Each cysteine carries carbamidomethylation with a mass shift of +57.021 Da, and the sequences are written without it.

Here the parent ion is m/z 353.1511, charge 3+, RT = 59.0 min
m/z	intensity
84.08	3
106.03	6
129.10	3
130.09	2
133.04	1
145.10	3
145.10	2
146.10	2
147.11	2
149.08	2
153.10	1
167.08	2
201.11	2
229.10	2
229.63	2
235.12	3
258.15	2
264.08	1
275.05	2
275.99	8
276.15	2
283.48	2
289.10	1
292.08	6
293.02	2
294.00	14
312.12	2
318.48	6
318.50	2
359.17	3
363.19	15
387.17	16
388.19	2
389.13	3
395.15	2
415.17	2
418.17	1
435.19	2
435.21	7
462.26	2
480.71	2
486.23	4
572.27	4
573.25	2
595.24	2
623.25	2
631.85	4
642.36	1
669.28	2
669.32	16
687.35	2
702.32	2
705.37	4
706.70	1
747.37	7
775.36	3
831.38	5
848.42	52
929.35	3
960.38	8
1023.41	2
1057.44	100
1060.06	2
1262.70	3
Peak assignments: y1 +K (147.11), y3 +CQ (435.19), y4 +H (572.27), y5 +P (669.32), y6 2+ +C (415.17), y7 +M (960.38), b3 +PMC (389.13), b5 +PH (623.25), b5 2+ (312.12), y1-H2O (129.10), y1-NH3 (130.09), y2-NH3 (258.15), y3-NH3 (418.17), a2 (201.11), prec (1057.44), imm(C(cam)) (133.04)
Match: PMCPHCQK - 90%
Modified residues: only the fixed ones
Elemental formula: C42H68N14O12S3
Theoretical neutral mass: 1056.4303 Da
Mass error: +1.1 ppm
Share of listed intensity explained: 41%
Cleavages seen: 6 of 7
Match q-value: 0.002

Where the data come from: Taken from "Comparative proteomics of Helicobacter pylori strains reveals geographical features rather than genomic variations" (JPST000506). Recorded for this sample: organism: Helicobacter pylori. Proteins were digested with trypsin.